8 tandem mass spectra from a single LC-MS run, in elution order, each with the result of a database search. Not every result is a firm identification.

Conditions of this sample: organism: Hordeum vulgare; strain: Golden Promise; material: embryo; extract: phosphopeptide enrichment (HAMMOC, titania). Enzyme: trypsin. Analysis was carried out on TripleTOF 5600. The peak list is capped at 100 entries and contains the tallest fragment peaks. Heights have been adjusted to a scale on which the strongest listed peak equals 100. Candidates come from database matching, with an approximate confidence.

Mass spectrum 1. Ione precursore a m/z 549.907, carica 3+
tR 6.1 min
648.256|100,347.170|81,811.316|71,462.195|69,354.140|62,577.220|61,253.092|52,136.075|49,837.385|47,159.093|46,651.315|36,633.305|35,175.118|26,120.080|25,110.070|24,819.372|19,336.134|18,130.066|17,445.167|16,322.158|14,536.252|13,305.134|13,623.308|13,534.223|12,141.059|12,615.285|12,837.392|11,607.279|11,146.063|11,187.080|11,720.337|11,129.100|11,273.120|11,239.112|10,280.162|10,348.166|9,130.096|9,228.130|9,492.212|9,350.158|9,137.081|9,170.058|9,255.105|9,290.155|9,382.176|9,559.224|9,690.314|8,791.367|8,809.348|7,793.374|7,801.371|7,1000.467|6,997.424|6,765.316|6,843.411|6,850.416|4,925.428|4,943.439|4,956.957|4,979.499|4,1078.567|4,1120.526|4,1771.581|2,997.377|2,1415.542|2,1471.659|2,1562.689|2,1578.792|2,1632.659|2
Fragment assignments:
m/z 175.118: y1+
m/z 347.170: y3+
m/z 462.195: y4+
m/z 577.220: y5+
m/z 648.256: y6+
m/z 811.316: y7+
m/z 253.092: b2+
m/z 354.140: b3+
m/z 651.315: b6+
m/z 837.392: b7+
m/z 1000.467: b8+
m/z 536.252: b9++
m/z 273.120: y2-NH3+
m/z 445.167: y4-NH3+
m/z 336.134: b3-H2O+
m/z 534.223: b5-H2O+
m/z 633.305: b6-H2O+
m/z 819.372: b7-H2O+
m/z 239.112: int. HT
m/z 110.070: immonium H
m/z 136.075: immonium Y
m/z 159.093: immonium W
Candidate: DHTPTVWYADN[Deamidated]GDR (0.99)

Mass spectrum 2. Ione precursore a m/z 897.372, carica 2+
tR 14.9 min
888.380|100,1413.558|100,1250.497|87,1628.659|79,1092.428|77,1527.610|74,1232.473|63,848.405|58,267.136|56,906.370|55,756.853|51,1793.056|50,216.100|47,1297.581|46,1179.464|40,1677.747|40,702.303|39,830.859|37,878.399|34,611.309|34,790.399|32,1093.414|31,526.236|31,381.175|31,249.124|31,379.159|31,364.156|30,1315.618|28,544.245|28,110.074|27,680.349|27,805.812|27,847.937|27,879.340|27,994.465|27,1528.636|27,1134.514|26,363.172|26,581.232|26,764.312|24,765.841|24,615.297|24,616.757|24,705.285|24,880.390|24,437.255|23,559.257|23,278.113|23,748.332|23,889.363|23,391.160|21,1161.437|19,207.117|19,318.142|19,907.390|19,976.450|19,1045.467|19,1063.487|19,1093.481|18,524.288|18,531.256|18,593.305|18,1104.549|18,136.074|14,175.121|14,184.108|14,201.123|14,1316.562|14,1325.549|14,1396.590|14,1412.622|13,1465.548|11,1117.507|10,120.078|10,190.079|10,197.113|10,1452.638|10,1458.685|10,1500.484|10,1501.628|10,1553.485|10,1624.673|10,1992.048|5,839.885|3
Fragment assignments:
m/z 267.136: y2+
m/z 381.175: y3+
m/z 544.245: y4+
m/z 702.303: y6+
m/z 888.380: y8+
m/z 437.255: b4+
m/z 524.288: b5+
m/z 611.309: b6+
m/z 906.370: b9+
m/z 1092.428: b11+
m/z 1179.464: b12+
m/z 1250.497: b13+
m/z 1413.558: b14+
m/z 1527.610: b15+
m/z 764.312: b15++
m/z 1628.659: b16+
m/z 249.124: y2-H2O+
m/z 363.172: y3-H2O+
m/z 364.156: y3-NH3+
m/z 526.236: y4-H2O+
m/z 1396.590: y14-H3PO4+
m/z 593.305: b6-H2O+
m/z 680.349: b7-H3PO4+
m/z 994.465: b11-H3PO4+
m/z 1161.437: b12-H2O+
m/z 581.232: b12-H2O++
m/z 1232.473: b13-H2O+
m/z 616.757: b13-H2O++
m/z 1315.618: b14-H3PO4+
m/z 765.841: b16-H3PO4++
m/z 805.812: b16-H2O++
m/z 201.123: int. IS
m/z 278.113: int. YN
m/z 379.159: int. YNT
m/z 110.074: immonium H
m/z 120.078: immonium F
m/z 136.074: immonium Y
Candidate: VISHSSS[Phospho]GAGESAYNTF (0.85); or VISHSS[Phospho]SGAGESAYNTF (0.10)

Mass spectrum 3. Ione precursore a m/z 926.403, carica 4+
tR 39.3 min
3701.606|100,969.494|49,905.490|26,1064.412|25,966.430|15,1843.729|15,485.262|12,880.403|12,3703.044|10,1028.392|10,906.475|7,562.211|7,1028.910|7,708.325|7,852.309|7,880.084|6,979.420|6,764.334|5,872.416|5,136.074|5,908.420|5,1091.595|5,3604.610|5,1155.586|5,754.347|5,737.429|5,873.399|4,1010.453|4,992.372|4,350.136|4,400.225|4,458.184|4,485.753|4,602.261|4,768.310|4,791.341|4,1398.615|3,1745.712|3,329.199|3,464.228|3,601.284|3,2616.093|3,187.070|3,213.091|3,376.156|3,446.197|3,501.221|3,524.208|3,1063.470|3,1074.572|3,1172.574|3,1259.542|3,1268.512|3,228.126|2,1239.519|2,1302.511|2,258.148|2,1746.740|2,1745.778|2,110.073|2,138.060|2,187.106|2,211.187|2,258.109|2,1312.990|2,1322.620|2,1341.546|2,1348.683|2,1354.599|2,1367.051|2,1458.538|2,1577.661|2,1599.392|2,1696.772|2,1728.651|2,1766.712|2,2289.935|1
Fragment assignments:
m/z 464.228: y4+
m/z 601.284: y5+
m/z 969.494: y9+
m/z 1155.586: y11+
m/z 187.070: b2+
m/z 258.109: b3+
m/z 458.184: b5+
m/z 852.309: b8+
m/z 1064.412: b10+
m/z 1843.729: b17+
m/z 1028.392: b19++
m/z 2289.935: b21+
m/z 1367.051: b26++
m/z 905.490: y9-CH4SO+
m/z 1091.595: y11-CH4SO+
m/z 872.416: y17-H2O++
m/z 754.347: b8-H3PO4+
m/z 966.430: b10-H3PO4+
m/z 1063.470: b11-H3PO4+
m/z 1745.712: b17-H3PO4+
m/z 979.420: b19-H3PO4++
m/z 1268.512: b25-H3PO4++
m/z 350.136: int. DYA
m/z 562.211: int. PDYAD
m/z 110.073: immonium H
m/z 136.074: immonium Y
Candidate: ADAAEARS[Phospho]PDPHDLSDDPDYADAASVPASIHAAM[Oxidation]R with an M+1 precursor (0.90)

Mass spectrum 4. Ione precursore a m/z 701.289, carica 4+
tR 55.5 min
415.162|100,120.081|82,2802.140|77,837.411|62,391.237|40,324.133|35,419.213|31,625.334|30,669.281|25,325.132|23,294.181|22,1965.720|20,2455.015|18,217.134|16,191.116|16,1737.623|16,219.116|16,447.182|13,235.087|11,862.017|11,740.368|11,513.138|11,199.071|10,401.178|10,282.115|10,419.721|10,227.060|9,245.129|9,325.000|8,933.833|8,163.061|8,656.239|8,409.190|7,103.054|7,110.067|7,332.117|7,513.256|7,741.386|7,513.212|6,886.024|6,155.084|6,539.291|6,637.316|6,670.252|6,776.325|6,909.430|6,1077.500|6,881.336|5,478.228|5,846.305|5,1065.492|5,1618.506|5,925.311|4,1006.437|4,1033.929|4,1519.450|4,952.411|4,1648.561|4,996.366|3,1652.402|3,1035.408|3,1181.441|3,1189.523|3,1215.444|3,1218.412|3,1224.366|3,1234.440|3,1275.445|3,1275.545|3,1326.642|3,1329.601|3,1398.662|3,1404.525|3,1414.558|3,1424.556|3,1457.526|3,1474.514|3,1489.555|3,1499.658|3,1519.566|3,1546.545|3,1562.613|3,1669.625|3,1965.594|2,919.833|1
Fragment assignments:
m/z 294.181: y2+
m/z 391.237: y3+
m/z 625.334: y5+
m/z 740.368: y6+
m/z 837.411: y7+
m/z 419.213: y7++
m/z 2455.015: y18+
m/z 862.017: y19+++
m/z 219.116: b2+
m/z 1737.623: b12+
m/z 933.833: b13++
m/z 1965.720: b14+
m/z 886.024: b20+++
m/z 925.311: b13-NH3++
m/z 191.116: a2+
m/z 2802.140: p+
m/z 120.081: immonium F
Candidate: FAEDC[Glutathione]DDHDRVEEVPDSFPFK (0.75); or another sequence or form (0.25)

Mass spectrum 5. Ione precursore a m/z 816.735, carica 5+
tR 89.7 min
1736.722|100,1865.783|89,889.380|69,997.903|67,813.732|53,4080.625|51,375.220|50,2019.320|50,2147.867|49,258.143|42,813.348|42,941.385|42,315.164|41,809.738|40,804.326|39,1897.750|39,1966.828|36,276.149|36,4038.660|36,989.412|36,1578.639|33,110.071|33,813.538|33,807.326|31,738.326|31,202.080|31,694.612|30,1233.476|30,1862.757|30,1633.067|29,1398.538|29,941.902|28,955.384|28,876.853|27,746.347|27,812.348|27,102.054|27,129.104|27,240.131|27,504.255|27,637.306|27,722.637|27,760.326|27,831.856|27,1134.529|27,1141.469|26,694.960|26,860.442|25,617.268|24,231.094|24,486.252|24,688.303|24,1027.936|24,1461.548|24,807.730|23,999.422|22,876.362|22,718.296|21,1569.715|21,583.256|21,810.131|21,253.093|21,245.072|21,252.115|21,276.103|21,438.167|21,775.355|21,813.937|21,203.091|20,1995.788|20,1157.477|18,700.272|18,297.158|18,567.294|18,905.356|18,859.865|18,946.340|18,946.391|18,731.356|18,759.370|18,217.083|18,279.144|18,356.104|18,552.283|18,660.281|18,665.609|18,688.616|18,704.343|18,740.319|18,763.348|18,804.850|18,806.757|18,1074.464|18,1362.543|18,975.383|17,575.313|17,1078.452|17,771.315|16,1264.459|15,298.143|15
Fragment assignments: -
Candidate: unknown

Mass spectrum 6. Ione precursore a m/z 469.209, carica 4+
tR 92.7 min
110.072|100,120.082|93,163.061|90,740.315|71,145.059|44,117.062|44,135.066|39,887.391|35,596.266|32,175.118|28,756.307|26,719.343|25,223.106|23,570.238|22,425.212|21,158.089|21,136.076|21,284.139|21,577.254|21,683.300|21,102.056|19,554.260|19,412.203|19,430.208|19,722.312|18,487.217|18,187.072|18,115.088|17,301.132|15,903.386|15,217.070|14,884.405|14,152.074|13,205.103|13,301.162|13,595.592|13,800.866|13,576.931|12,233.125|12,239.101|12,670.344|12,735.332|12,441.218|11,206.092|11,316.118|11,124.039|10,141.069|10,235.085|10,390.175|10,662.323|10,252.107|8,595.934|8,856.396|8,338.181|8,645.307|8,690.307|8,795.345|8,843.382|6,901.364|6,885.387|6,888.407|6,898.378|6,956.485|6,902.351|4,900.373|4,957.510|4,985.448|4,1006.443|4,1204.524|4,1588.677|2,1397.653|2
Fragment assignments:
m/z 175.118: y1+
m/z 338.181: y2+
m/z 425.212: y3+
m/z 554.260: y4+
m/z 683.300: y5+
m/z 740.315: y6+
m/z 887.391: y7+
m/z 800.866: y13++
m/z 577.254: y14+++
m/z 145.059: b2+
m/z 596.266: b11++
m/z 722.312: y6-H2O+
m/z 885.387: y15-NH3++
m/z 187.072: int. GE
m/z 301.162: int. SGR
m/z 102.056: immonium E
m/z 110.072: immonium H
m/z 120.082: immonium F
m/z 136.076: immonium Y
Candidate: SGESGRPYH[Oxidation]FGEESYR (0.40); or SGESGRP[Oxidation]YHFGEESYR (0.30); or another sequence or form (0.30)

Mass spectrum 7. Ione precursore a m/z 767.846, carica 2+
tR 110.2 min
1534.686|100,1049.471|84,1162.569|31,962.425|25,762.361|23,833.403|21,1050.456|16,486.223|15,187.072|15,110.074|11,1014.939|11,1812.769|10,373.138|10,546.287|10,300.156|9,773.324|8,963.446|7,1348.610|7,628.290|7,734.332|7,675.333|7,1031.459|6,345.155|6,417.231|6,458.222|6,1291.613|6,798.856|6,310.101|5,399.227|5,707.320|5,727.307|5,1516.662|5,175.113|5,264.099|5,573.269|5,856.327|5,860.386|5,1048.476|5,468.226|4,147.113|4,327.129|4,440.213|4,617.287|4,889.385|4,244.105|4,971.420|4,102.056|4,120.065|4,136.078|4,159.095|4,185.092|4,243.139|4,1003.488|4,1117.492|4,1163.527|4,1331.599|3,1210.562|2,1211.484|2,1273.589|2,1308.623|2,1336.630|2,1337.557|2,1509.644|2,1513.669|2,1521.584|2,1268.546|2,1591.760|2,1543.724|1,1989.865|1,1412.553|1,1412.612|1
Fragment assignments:
m/z 546.287: y4+
m/z 675.333: y5+
m/z 762.361: y6+
m/z 833.403: y7+
m/z 962.425: y8+
m/z 1049.471: y9+
m/z 1162.569: y10+
m/z 1291.613: y11+
m/z 1348.610: y12+
m/z 187.072: b2+
m/z 373.138: b4+
m/z 486.223: b5+
m/z 773.324: b8+
m/z 1031.459: y9-H2O+
m/z 573.269: y10-NH3++
m/z 1273.589: y11-H2O+
m/z 1331.599: y12-NH3+
m/z 1534.686: p+
m/z 300.156: int. GEI
m/z 102.056: immonium E
Candidate: GEGEISEASEEQ[Deamidated]IR (0.95)

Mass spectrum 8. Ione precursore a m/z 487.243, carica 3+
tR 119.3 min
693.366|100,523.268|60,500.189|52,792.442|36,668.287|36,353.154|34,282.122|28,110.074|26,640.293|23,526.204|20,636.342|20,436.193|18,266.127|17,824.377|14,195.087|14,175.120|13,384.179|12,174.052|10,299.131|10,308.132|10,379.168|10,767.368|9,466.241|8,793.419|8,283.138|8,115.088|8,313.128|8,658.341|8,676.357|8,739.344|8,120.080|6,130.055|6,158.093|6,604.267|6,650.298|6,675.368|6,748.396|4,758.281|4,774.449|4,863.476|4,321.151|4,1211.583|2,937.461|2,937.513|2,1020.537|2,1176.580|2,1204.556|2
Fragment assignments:
m/z 175.120: y1+
m/z 466.241: y3+
m/z 523.268: y4+
m/z 636.342: y5+
m/z 693.366: y6+
m/z 792.442: y7+
m/z 863.476: y8+
m/z 658.341: y12++
m/z 282.122: b3+
m/z 353.154: b4+
m/z 500.189: b5+
m/z 299.131: b6++
m/z 668.287: b7+
m/z 384.179: b8++
m/z 824.377: b9+
m/z 937.461: b10+
m/z 158.093: y1-NH3+
m/z 675.368: y6-H2O+
m/z 436.193: b5-CH4SO+
m/z 640.293: a7+
m/z 195.087: int. GH
m/z 266.127: int. GHA
m/z 110.074: immonium H
Candidate: SGHAM[Oxidation]PAVGLGTW[Trp->Kynurenin]R (0.85); or another sequence or form (0.15)